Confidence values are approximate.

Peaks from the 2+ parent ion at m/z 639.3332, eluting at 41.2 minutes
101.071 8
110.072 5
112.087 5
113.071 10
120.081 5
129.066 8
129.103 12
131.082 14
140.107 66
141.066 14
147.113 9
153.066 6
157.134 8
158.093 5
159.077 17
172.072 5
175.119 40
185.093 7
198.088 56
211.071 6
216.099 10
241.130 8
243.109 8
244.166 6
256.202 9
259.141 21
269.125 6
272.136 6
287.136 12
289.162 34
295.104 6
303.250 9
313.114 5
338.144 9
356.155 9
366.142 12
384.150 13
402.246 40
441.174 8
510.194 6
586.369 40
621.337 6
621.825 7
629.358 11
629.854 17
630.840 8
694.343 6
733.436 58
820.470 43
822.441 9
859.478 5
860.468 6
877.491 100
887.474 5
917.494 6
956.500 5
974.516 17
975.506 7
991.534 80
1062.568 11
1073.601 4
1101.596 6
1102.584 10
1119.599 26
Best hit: GTGANGSFK(+56.03)LNR
ID confidence: 0.90
Could also be: none
Mods: propionylation on K9 | Error: -0.4 ppm | Matched intensity: 70% | Bonds covered: 10 of 11 | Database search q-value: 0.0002 | Organism: Homo sapiens | Neutral mass: 1276.652 Da
Peak assignments:
877.491  y7
991.534  y8
733.436  y5
198.088  b3-H2O
820.470  y6
402.246  y3
586.369  y4
175.119  y1
289.162  y2
1119.599  y10
259.141  a4
159.077  b2
974.516  y8-NH3
131.082  a2
141.066  b2-H2O
384.150  b5-NH3
287.136  b4
1062.568  y9
216.099  b3
441.174  b6-NH3
101.071  internal GA-CO
129.066  internal GA
243.109  internal GAN
860.468  y7-NH3
269.125  b4-H2O
272.136  y2-NH3
859.478  y7-H2O
112.087  R-NH3 immonium
158.093  y1-NH3
120.081  F immonium
172.072  internal NG

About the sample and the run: The biological material was derived from Homo sapiens. Recorded for this sample: strain: U2OS; material: cells (histone gel bands from total extract). The enzyme used for digestion was trypsin. MS instrument: Q Exactive HF | fragmentation: HCD.